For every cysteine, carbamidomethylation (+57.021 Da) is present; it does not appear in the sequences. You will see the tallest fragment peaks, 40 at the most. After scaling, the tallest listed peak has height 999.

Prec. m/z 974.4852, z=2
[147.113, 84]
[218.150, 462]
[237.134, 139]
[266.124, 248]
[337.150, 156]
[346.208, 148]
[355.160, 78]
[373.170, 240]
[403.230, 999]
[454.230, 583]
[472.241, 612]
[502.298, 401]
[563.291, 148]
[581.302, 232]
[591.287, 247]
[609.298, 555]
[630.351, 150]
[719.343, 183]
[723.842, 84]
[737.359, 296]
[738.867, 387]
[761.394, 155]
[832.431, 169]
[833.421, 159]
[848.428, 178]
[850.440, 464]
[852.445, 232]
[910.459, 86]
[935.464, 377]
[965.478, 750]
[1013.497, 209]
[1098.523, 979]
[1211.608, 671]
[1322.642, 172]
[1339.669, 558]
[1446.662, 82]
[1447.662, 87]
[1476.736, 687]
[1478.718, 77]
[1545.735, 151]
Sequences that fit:
1. EDKVHQIYSSMQVGQAK, 0.99
Modifications: none | Calculated mass: 1946.9520 Da | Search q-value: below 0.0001 | Observed mass: 1946.956 Da | Order not fixed by the main ion series: E1-D2
Fragment ions: y1+ 147.11 | y2+ 218.15 | internal VH 237.13 | internal HQ 266.12 | y3+ 346.21 | b3-H2O+ 355.16 | b3+ 373.17 | y4+ 403.23 | b4-H2O+ 454.23 | b4+ 472.24 | y5+ 502.30 | a5+ 581.30 | b5-H2O+ 591.29 | b5+ 609.30 | y6+ 630.35 | b6-H2O+ 719.34 | b12++ 723.84 | b6+ 737.36 | y13++ 738.87 | y7+ 761.39 | b7-H2O+ 832.43 | b7-NH3+ 833.42 | y8+ 848.43 | b7+ 850.44 | y15++ 852.45 | y9+ 935.46 | p-H2O++ 965.48 | b8+ 1013.50 | y10+ 1098.52 | y11+ 1211.61 | y12-NH3+ 1322.64 | y12+ 1339.67 | b12+ 1446.66 | b12+ iso1 1447.66 | y13+ 1476.74 | b13+ 1545.74

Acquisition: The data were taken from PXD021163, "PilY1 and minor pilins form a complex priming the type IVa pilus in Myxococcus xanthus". Origin (species): Myxococcus xanthus DK 1622. The sample: strain: DK1622 derivative. Proteins were cut into peptides with trypsin. The mass spectrometer used for acquisition was Q Exactive.